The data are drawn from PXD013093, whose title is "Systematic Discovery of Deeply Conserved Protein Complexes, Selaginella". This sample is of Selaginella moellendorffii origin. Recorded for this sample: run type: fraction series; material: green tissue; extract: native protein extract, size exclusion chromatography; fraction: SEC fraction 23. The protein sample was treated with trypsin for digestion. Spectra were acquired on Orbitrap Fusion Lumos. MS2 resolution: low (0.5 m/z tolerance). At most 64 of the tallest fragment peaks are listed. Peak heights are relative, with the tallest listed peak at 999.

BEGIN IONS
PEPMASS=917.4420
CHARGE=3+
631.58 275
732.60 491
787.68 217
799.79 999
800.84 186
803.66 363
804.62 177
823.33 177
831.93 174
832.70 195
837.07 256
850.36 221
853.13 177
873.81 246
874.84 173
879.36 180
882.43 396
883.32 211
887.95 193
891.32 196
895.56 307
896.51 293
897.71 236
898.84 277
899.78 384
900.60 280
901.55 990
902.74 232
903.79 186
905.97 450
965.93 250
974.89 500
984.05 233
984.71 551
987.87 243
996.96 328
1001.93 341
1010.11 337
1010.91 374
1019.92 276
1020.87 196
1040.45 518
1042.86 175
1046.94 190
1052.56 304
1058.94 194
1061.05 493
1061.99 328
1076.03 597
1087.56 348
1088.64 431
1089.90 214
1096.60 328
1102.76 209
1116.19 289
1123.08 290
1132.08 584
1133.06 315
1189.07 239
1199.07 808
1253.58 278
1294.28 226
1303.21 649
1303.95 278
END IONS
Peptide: KSSAEDANADAEALSMATALATAANEVK
P(correct): 90%
Elemental formula: C112H188N32O46S
Calculated monoisotopic mass: 2749.3076 Da
Error: -1.3 ppm
Intensity explained: 15%
Observed mass: 2749.304 Da
Fragment annotation:
974.89 y20++ or b20++
732.60 y7+
1088.64 y11+
803.66 y8+
1010.11 b21++
631.58 y6+
987.87 y10+
787.68 b16-H2O++
804.62 y8+ M+1
831.93 b17++